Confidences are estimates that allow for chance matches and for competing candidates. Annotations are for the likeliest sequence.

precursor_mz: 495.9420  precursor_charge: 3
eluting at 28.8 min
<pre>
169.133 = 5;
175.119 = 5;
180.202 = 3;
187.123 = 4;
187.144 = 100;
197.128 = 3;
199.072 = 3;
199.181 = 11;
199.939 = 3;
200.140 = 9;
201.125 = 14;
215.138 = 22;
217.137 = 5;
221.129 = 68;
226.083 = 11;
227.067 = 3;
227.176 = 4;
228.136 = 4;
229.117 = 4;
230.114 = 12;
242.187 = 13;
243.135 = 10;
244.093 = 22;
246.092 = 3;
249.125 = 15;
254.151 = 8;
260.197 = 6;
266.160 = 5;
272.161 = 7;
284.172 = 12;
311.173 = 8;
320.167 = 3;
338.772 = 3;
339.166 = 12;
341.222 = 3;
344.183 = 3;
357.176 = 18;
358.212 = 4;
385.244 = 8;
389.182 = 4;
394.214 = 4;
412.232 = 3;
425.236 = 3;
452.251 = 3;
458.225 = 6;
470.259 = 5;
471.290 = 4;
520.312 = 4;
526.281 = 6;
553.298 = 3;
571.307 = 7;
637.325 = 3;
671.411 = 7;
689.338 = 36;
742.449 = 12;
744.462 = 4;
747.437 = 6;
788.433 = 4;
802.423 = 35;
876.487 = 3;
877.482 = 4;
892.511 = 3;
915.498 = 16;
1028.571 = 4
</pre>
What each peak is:
187.144	a2
197.128	b2-H2O
215.138	b2
266.160	y2-H2O
284.172	y2
339.166	internal IEN-H2O
344.183	b3
357.176	internal IEN
412.232	y3
458.225	b4
526.281	y4
553.298	b5-H2O
571.307	b5
689.338	y5
802.423	y6
915.498	y7
Call: TIENLLIYNQHK
Probability: 0.99
PTMs: none
Formula: C67H108N18O20
Theoretical neutral mass: 1484.7987 Da
Mass error: +3.7 ppm
Matched intensity: 44%
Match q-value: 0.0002
Measured neutral mass: 1484.804 Da
Likely interfering peptide: LEINPYLK [z=2] - b2 243.135, y2 260.197, b4 470.259, y4 520.312, y6 747.437, y7 876.487

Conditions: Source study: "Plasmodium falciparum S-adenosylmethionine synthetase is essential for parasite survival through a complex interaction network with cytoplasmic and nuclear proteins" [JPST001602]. The sample: organism: Plasmodium falciparum; strain: NF54; extract: streptavidin pull-down of biotinylated proteins; method: nanoLC-MS/MS Orbitrap Exploris 480 DDA positive mode. Digested with trypsin. The data were collected using HCD fragmentation.